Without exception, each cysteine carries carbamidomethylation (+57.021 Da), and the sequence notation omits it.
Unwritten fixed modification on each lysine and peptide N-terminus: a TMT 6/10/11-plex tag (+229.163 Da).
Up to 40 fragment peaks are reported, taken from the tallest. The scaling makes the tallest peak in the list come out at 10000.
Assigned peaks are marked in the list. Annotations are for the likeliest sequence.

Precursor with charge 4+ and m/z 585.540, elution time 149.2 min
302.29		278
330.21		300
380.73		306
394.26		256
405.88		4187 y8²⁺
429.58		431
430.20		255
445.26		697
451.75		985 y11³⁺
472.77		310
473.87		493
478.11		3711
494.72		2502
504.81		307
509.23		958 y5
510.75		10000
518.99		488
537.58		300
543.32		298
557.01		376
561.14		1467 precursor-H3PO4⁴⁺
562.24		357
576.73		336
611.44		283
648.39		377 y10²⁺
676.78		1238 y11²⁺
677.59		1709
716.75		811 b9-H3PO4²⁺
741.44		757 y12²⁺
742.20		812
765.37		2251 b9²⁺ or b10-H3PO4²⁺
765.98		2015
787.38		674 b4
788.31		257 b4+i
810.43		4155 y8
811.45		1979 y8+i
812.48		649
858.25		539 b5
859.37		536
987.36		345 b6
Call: FS[Phospho]WGAEGQKPGFGYGGR, 99%
PTMs: phosphorylation on S2; Explained intensity: 43%; Bonds covered: 6 of 16; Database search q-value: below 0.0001; Measured neutral mass: 2338.131 Da; Order taken from the database: F1-G4, Q8-K9, P10-F12, G13-R17

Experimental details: Derived from Mus musculus. Sample details: material: striatum; treatment: L-DOPA; extract: phosphopeptide enrichment (Fe-NTA). Digestion: trypsin. Fragment spectra were generated by CID and measured on Orbitrap Fusion. Fragment tolerance: 0.5 m/z.